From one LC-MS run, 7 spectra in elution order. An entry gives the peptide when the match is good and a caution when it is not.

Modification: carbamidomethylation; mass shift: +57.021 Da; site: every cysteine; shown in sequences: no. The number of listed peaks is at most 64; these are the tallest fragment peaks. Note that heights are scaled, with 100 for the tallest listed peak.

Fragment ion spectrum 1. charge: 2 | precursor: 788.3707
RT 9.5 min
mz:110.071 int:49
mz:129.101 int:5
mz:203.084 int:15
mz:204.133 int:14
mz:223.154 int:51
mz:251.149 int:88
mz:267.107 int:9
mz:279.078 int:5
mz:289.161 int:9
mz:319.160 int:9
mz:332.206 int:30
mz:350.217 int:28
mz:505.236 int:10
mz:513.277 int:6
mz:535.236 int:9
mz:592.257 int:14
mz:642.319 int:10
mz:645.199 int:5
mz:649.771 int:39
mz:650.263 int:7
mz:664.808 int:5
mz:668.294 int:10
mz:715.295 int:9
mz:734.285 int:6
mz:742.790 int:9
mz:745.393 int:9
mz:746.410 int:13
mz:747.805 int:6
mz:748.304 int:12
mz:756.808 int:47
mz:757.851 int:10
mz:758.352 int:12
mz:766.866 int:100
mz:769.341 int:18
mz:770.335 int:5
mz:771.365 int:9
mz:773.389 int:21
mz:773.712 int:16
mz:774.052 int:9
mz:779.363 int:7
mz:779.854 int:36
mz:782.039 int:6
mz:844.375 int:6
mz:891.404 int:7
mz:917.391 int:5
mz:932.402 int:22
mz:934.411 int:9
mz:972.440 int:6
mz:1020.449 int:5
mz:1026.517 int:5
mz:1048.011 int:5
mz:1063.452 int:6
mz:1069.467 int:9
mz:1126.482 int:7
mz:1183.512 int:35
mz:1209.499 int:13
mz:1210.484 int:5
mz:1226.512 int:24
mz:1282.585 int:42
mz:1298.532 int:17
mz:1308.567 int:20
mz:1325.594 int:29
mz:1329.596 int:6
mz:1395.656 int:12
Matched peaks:
* 204.133 = y2+ +GK
* 319.160 = y3+ +D
* 934.411 = y8+
* 1063.452 = y9+ +E
* 1226.512 = y10+ +Y
* 1325.594 = y11+ +V
* 251.149 = b2+ +HL
* 350.217 = b3+ +V
* 513.277 = b4+ +Y
* 642.319 = b5+ +E
* 844.375 = b7+ +SD
* 972.440 = b8+ +Q
* 129.101 = y1-H2O+
* 917.391 = y8-NH3+
* 1209.499 = y10-NH3+
* 1308.567 = y11-NH3+
* 332.206 = b3-H2O+
* 1069.467 = b9-NH3+
* 535.236 = b9-NH3++
* 223.154 = a2+
* 779.363 = p-H2O++
* 779.854 = p-NH3++
* 110.071 = H immonium
Proposed peptide: HLVYESDQNK(+43.01)DGK - fairly confident, 90%

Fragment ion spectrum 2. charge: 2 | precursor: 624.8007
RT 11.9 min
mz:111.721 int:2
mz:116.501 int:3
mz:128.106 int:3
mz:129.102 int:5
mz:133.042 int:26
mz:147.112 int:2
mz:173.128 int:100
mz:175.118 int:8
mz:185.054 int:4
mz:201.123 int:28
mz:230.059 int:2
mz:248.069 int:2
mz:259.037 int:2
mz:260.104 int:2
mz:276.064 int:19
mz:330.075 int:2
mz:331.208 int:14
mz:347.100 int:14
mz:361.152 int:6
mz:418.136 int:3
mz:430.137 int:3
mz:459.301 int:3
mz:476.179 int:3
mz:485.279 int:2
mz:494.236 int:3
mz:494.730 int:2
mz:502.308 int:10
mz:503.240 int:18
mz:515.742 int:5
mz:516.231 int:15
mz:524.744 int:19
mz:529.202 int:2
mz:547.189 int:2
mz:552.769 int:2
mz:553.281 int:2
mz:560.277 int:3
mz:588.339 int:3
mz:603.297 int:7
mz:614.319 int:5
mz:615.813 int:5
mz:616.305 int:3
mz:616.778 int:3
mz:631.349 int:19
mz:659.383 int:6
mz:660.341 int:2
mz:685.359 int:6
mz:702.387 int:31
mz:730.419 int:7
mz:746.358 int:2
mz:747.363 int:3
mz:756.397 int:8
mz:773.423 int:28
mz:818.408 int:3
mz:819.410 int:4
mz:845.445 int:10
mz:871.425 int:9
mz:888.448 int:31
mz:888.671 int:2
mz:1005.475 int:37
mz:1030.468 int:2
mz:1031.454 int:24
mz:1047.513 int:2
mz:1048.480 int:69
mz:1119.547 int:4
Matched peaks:
* 175.118 = y1+ +R
* 331.208 = y3+ +GV
* 502.308 = y4+ +K(+43.01)
* 631.349 = y5+ +E
* 702.387 = y6+ +A
* 773.423 = y7+ +A
* 888.448 = y8+ +D
* 1048.480 = y9+ +C
* 524.744 = y9++
* 201.123 = b2+ +TV
* 361.152 = b3+ +C
* 476.179 = b4+ +D
* 485.279 = y4-NH3+
* 614.319 = y5-NH3+
* 685.359 = y6-NH3+
* 756.397 = y7-NH3+
* 871.425 = y8-NH3+
* 1030.468 = y9-H2O+
* 1031.454 = y9-NH3+
* 515.742 = y9-H2O++
* 516.231 = y9-NH3++
* 529.202 = b5-H2O+
* 173.128 = a2+
* 248.069 = internal-CD-CO
* 260.104 = internal-VC
* 276.064 = internal-CD
* 347.100 = internal-CDA
* 418.136 = internal-CDAA
* 133.042 = C(cam) immonium
Proposed peptide: TVCDAAEK(+43.01)GVR - fairly confident, 90%

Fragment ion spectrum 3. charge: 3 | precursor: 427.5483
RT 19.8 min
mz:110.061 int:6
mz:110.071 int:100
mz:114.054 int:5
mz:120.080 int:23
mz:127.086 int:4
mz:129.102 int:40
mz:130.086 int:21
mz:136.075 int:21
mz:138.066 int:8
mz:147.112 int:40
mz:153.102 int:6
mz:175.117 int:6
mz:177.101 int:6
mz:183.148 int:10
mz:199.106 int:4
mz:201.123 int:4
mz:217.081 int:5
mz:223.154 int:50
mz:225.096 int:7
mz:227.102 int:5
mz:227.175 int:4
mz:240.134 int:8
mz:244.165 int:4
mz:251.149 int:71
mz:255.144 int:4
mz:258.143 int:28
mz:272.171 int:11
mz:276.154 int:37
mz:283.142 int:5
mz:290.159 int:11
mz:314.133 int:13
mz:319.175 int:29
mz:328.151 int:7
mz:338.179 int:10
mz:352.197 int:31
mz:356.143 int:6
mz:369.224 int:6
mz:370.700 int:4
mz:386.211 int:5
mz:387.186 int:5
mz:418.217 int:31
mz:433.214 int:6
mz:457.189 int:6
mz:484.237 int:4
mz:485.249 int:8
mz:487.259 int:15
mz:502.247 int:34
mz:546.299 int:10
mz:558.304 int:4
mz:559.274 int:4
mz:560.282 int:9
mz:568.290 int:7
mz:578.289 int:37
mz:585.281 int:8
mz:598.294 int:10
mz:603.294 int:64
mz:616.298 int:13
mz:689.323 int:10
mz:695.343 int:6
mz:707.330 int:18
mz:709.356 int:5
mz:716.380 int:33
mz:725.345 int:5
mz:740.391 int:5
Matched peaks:
* 175.117 = y1+ +R
* 272.171 = y2+ +P
* 386.211 = y3+ +N
* 487.259 = y4+ +T
* 616.298 = y5+ +E
* 225.096 = b2+ +HS
* 338.179 = b3+ +I
* 485.249 = b4+ +F
* 568.290 = b5+ +T(-18.01)
* 255.144 = y2-NH3+
* 598.294 = y5-H2O+
* 695.343 = y6-H2O+
* 328.151 = internal-PET
* 110.071 = H immonium
* 120.080 = F immonium
Proposed peptide: HSIFT(-18.01)PETNPR - tentative, 60% / HSIFTPE(-18.01)TNPR - doubtful, 5% / anything else - doubtful, 35%

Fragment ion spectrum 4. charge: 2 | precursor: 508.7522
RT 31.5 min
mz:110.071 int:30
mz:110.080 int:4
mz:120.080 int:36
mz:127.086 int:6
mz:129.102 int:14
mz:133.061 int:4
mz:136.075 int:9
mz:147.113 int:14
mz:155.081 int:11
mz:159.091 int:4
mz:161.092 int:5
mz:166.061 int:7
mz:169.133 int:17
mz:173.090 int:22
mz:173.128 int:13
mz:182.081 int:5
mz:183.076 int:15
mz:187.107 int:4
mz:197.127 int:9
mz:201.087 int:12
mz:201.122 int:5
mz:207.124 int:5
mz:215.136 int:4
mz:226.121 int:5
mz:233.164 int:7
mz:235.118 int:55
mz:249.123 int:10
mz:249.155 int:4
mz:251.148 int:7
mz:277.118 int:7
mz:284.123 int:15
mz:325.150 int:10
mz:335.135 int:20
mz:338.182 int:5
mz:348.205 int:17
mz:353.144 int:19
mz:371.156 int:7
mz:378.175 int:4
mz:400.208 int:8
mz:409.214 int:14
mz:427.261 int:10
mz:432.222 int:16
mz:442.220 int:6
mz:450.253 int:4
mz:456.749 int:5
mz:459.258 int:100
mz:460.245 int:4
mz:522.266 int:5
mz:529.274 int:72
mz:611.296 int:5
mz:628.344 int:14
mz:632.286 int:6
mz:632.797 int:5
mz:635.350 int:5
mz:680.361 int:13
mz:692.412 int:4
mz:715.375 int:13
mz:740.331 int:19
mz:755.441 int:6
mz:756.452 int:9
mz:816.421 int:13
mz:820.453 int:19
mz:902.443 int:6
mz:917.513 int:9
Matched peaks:
* 182.081 = y1+ +Y
* 432.222 = y3+ +HI
* 529.274 = y4+ +P
* 628.344 = y5+ +V
* 715.375 = y6+ +S
* 816.421 = y7+ +T
* 201.087 = b2+ +EA
* 183.076 = b2-H2O+
* 284.123 = b3-H2O+
* 371.156 = b4-H2O+
* 409.214 = b8-H2O++
* 173.090 = a2+
* 348.205 = internal-PHI
* 110.071 = H immonium
* 136.075 = Y immonium
Proposed peptide: EATSVPHIY - confident, 99%

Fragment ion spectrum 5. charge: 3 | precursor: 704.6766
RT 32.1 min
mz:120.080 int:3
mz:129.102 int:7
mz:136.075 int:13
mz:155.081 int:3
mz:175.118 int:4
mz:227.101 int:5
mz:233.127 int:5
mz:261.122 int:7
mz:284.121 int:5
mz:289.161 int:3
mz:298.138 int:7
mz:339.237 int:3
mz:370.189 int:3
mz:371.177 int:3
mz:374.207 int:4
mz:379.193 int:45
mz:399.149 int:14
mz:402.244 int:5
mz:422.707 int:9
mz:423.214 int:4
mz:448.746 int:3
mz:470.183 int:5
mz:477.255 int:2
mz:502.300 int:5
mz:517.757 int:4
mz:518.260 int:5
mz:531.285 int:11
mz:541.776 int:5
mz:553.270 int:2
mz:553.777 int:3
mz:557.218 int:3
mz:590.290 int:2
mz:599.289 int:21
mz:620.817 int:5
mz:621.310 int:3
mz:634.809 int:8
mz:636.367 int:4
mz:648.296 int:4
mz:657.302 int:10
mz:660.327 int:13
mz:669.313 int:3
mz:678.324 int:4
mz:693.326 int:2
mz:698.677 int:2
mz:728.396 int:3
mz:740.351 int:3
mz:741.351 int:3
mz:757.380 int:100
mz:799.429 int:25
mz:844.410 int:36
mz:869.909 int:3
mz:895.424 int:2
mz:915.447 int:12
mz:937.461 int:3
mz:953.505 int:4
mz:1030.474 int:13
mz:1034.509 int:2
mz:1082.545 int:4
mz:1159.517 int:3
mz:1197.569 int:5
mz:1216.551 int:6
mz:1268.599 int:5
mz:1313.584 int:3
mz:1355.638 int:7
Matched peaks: nothing assigned
Proposed peptide: no confident match

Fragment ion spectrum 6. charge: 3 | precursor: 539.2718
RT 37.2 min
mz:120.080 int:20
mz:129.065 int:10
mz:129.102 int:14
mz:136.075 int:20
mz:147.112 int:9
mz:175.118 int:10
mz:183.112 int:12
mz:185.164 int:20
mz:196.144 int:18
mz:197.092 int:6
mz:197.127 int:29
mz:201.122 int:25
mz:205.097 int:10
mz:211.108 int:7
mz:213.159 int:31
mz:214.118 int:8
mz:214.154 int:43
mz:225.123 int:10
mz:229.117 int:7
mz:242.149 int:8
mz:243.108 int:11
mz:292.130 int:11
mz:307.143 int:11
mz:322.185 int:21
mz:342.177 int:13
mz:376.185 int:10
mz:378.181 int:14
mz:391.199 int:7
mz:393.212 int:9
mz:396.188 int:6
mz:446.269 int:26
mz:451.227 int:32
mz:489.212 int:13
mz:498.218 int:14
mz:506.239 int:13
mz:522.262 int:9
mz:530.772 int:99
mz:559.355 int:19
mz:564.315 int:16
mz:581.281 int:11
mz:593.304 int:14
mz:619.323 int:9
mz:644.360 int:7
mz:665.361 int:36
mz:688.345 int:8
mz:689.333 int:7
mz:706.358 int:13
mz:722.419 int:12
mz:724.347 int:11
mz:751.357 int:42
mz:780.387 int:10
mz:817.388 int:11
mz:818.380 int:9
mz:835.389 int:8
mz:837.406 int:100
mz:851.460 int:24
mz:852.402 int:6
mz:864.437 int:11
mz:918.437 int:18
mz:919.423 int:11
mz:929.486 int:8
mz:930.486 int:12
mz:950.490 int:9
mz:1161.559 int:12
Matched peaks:
* 147.112 = y1+ +K
* 307.143 = y2+ +C
* 378.181 = y3+ +A
* 506.239 = y4+ +Q
* 619.323 = y5+ +I
* 706.358 = y6+ +S
* 835.389 = y7+ +E
* 918.437 = y8+ +T(-18.01)
* 1161.559 = y11+ +GSV
* 581.281 = y11++
* 214.118 = b2+ +VN
* 342.177 = b3+ +Q
* 129.102 = y1-H2O+
* 489.212 = y4-NH3+
* 688.345 = y6-H2O+
* 689.333 = y6-NH3+
* 817.388 = y7-H2O+
* 818.380 = y7-NH3+
* 197.092 = b2-NH3+
Proposed peptide: VNQIGSVT(-18.01)ESIQACK - leaning, 70% / VNQIGS(-18.01)VTESIQACK - doubtful, 5% / anything else - doubtful, 25%

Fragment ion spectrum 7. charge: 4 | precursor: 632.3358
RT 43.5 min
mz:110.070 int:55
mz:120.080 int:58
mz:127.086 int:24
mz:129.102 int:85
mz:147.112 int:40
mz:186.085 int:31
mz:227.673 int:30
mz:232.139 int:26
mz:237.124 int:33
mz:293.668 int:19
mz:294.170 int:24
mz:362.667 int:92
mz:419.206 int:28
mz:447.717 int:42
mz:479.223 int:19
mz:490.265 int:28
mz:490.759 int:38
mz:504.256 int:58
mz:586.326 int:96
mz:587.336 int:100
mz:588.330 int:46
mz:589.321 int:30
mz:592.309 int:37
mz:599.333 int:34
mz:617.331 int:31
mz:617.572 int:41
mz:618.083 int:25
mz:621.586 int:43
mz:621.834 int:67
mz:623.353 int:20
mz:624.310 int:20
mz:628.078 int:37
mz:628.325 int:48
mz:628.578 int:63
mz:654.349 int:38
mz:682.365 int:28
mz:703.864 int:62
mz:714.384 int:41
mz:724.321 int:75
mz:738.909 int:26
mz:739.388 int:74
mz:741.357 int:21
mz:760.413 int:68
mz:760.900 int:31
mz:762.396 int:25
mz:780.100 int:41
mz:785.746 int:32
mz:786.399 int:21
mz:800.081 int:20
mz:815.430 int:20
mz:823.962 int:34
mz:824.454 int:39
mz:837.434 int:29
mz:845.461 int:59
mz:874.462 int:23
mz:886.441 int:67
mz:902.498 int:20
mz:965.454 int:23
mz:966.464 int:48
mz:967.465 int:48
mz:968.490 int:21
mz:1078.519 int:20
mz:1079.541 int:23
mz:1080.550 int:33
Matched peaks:
* 147.112 = y1+ +K
* 589.321 = y5+
* 874.462 = y8+ +ADV
* 703.864 = y13++
* 760.413 = y14++ +L
* 845.461 = y16++ +GI
* 800.081 = y22+++
* 724.321 = b6+
* 362.667 = b6++
* 419.206 = b7++ +L
* 447.717 = b8++ +G
* 504.256 = b9++ +I
* 129.102 = y1-H2O+
* 786.399 = y7-NH3+
* 628.078 = p-NH3++++
* 110.070 = H immonium
* 628.325 = p-NH3++++ iso1
* 628.578 = p-NH3++++ iso2
Proposed peptide: KAEEEHLGILGPQLHADVGDK(+43.01)VK - doubtful, 35% / anything else - leaning, 65%

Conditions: The sample material stems from Homo sapiens. Sample conditions: material: colon biopsy tissue; clinical group: severe ulcerative colitis; treatment: none (no infliximab history). Cleaved with trypsin. Peptides were fragmented with HCD and the spectra were recorded on Orbitrap Exploris 480.